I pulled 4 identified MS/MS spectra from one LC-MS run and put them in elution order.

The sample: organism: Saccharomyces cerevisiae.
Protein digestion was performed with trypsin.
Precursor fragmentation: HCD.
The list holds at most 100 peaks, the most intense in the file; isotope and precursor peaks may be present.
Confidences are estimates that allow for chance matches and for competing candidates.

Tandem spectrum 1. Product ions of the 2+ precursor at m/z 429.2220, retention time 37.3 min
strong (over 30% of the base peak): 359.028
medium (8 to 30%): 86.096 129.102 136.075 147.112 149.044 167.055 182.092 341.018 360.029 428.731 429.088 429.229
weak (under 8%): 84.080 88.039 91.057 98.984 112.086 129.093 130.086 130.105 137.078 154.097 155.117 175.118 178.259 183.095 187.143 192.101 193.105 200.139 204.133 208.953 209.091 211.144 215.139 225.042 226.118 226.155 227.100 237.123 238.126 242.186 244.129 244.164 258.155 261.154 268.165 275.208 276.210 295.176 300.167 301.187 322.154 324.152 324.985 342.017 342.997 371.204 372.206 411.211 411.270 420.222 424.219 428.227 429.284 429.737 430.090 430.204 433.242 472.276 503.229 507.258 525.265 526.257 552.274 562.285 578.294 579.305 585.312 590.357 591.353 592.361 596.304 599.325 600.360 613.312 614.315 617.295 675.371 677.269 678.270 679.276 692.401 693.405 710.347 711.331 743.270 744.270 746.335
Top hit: [Gln->pyro-Glu]-QAIETANK 0.90
Chemical formula: C36H60N10O14 | Monoisotopic mass: 856.4290 Da | Precursor neutral mass: 856.429 Da | Order not shown by the fragments: Q1-A2
Explained peaks: [(84.08, "imm. K-NH3"), (86.10, "imm. L/I"), (129.10, "y1-H2O+"), (130.09, "y1-NH3+"), (130.11, "y1-H2O+ iso1"), (147.11, "y1+"), (244.13, "y2-NH3+"), (261.15, "y2+"), (268.17, "a3+"), (420.22, "precursor-H2O++"), (433.24, "y4+"), (526.26, "b5+"), (562.29, "y5+"), (675.37, "y6+"), (711.33, "b7+")]

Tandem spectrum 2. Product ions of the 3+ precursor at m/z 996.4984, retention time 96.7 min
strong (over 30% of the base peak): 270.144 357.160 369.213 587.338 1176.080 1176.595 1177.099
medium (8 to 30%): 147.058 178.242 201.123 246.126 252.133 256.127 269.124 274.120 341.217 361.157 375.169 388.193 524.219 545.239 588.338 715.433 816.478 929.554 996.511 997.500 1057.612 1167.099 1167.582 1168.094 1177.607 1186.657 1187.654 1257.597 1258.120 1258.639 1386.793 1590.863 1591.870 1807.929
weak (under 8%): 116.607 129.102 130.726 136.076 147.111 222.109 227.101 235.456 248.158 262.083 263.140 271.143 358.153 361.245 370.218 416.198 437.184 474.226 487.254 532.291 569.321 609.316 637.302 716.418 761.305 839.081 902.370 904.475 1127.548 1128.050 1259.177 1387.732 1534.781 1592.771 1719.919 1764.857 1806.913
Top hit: ISC[+71.0371]VYPGNFESEGFTVEQLTKPEITK 0.90
Precursor neutral mass: 2986.473 Da
Explained peaks: [(129.10, "y1-H2O+"), (136.08, "imm. Y"), (147.11, "y1+"), (201.12, "b2+"), (227.10, "internal PE"), (246.13, "internal C[+71.0371]V-CO"), (248.16, "y2+"), (262.08, "internal SC[+71.0371]"), (269.12, "internal PGN"), (274.12, "internal C[+71.0371]V"), (357.16, "b3-H2O+"), (361.25, "y3+"), (375.17, "b3+"), (437.18, "internal C[+71.0371]VY"), (474.23, "b4+"), (569.32, "y5-H2O+"), (587.34, "y5+"), (588.34, "y5+ iso1"), (637.30, "b5+"), (715.43, "y6+"), (816.48, "y7+"), (929.55, "y8+"), (1057.61, "y9+"), (1127.55, "y20++"), (1128.05, "y20++ iso1"), (1167.10, "y21-H2O++"), (1167.58, "y21-NH3++"), (1176.08, "y21++"), (1186.66, "y10+"), (1187.65, "y10+ iso1"), (1257.60, "y22++"), (1386.79, "y12+"), (1590.86, "y14+"), (1591.87, "y14+ iso1"), (1719.92, "y15+"), (1806.91, "y16+"), (1807.93, "y16+ iso1")]

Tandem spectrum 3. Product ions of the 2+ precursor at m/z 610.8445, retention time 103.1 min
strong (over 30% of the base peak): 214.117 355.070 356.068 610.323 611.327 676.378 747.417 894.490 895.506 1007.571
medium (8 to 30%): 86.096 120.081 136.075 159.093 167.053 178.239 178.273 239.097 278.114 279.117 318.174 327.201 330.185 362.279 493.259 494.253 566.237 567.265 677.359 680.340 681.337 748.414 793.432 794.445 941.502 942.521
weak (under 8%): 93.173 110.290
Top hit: VNIFAGMIISR 0.90
Chemical formula: C55H93N15O14S | Monoisotopic mass: 1219.6747 Da | Precursor neutral mass: 1219.674 Da | Order not shown by the fragments: V1-N2, G6-R11
Explained peaks: [(86.10, "imm. L/I"), (120.08, "imm. F"), (214.12, "b2+"), (327.20, "b3+"), (330.19, "y6-NH3++"), (676.38, "y6+"), (747.42, "y7+"), (748.41, "y7+ iso1"), (894.49, "y8+"), (942.52, "b9-NH3+"), (1007.57, "y9+")]

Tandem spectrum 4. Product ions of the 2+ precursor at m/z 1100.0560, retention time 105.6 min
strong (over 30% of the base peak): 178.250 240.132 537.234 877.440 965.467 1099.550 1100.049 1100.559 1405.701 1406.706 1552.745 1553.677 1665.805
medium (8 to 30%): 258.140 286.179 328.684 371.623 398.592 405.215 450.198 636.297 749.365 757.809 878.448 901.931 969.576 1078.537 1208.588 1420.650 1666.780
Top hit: EKFELFGGNVISELVSC[+71.0371]EK 0.90
Precursor neutral mass: 2198.097 Da
Explained peaks: [(240.13, "b2-H2O+"), (258.14, "b2+"), (405.22, "b3+"), (450.20, "y3+"), (537.23, "y4+"), (636.30, "y5+"), (965.47, "y8+"), (1078.54, "y9+"), (1100.05, "precursor++"), (1100.56, "precursor++ iso1"), (1405.70, "y13+"), (1406.71, "y13+ iso1"), (1552.75, "y14+")]